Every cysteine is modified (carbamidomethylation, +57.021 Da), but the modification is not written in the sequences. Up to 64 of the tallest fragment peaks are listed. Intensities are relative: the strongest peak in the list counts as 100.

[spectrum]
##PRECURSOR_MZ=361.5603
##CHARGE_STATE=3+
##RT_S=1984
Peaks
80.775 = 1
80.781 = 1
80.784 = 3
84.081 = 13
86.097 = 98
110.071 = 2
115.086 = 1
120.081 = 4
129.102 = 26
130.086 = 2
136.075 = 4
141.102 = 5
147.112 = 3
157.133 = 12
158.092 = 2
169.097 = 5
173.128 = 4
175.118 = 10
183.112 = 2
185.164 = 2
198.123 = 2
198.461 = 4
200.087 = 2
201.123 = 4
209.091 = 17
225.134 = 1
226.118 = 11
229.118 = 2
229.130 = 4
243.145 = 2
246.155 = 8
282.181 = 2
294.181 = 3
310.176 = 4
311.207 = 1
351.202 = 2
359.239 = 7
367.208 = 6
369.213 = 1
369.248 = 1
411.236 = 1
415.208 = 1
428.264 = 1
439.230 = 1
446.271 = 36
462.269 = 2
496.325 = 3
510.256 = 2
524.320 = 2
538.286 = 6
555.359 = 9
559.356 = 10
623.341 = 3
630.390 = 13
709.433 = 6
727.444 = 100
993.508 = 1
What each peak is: y1 +R (175.118); y2 +A (246.155); y3 +L (359.239); y4 +S (446.271); y5 +L (559.356); y6 +A (630.390); y7 +P (727.444); b5 (524.320); y1-NH3 (158.092); y2-NH3 (229.130); y4-H2O (428.264); y7-H2O (709.433); a5 (496.325); internal PA-CO (141.102); internal PA (169.097); internal LS-CO (173.128); internal LS-H2O (183.112); internal LS (201.123); internal NK (243.145); internal PAL (282.181); internal PALS (369.213); internal NKPA (411.236); K-NH3 immonium (84.081); L/I immonium (86.097)
Possible identities:
1. INKPALSLAR (confidence 99%)
Mods: none; Molecular formula: C48H87N15O13; Explained intensity: 70%; Backbone bonds with an ion: 7 of 9; Precursor neutral mass: 1081.659 Da; Residues the ladder does not order: I1-K3

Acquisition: Origin (species): Schistosoma mansoni. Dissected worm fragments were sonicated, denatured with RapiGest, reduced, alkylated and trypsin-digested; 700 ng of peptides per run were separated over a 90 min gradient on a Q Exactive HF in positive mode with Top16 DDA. Experimental condition: material: esophageal fragment of adult worm; time: adult, 45 days after mouse infection. The sample was digested using trypsin. Which instrument? Q Exactive HF.